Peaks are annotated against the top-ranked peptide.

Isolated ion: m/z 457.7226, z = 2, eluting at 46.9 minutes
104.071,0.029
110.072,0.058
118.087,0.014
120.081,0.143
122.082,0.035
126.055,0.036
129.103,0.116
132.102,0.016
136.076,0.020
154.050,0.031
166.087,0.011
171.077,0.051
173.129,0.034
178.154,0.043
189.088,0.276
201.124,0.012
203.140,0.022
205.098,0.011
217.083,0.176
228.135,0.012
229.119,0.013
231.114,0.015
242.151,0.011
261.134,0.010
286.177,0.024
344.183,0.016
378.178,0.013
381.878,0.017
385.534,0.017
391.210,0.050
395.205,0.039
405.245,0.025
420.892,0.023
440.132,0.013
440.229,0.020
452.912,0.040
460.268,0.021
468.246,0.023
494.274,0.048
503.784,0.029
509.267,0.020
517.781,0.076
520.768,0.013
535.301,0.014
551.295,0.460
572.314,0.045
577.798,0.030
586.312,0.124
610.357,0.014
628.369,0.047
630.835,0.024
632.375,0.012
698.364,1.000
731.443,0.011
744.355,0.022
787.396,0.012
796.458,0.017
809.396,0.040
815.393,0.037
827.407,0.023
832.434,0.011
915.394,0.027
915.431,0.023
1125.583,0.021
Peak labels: 120.081: F immonium; 136.076: Y immonium; 189.088: a_2; 205.098: int. FG; 217.083: b_2; 378.178: y_3-NH3; 395.205: y_3; 460.268: int. FGVR; 494.274: y_4; 551.295: y_5; 698.364: y_6; 809.396: y_7-H2O; 827.407: y_7
Best match: SEFGVRGY [99%]
PTMs: none
Error: +1.4 ppm
Explained intensity: 61%
Taxon: Homo sapiens
Precursor neutral mass: 913.431 Da

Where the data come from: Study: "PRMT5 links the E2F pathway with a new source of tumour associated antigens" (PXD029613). This one is from Homo sapiens. The sample: strain: HCT116; material: colon cancer cells. There was no protease digestion in this experiment. Acquisition was done on Orbitrap Fusion Lumos.